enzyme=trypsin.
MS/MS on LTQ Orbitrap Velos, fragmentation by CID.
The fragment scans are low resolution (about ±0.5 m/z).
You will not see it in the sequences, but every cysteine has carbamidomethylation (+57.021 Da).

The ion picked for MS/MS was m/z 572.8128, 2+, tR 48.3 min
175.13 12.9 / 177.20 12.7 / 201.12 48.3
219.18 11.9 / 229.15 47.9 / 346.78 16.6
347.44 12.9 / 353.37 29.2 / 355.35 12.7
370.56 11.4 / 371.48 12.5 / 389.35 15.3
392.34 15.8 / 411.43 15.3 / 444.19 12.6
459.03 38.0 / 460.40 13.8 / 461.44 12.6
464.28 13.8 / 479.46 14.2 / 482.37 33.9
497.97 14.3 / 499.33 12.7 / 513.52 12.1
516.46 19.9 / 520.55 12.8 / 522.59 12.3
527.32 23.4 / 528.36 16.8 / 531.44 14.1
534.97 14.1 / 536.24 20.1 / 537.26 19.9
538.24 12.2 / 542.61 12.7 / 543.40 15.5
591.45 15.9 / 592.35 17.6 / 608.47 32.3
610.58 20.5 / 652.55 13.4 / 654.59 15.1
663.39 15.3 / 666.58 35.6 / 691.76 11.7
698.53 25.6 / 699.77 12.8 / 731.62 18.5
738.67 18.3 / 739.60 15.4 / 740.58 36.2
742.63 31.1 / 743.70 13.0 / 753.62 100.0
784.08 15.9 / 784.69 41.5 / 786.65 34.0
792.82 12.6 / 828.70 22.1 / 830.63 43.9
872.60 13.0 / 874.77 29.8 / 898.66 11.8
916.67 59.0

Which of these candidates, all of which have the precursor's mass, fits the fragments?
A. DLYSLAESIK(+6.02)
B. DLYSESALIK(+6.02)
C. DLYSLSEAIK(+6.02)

The answer is DLYSLAESIK(+6.02), option A. The b and y ions that match come to 12 for A, 9 for B and 8 for C.

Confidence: very strong, 99%
Fragment annotation: 201.12 (a2); 229.15 (b2); 353.37 (y3); 392.34 (b3); 459.03 (y8++); 479.46 (b4); 482.37 (y4); 592.35 (b5); 663.39 (b6); 666.58 (y6); 753.62 (y7); 916.67 (y8)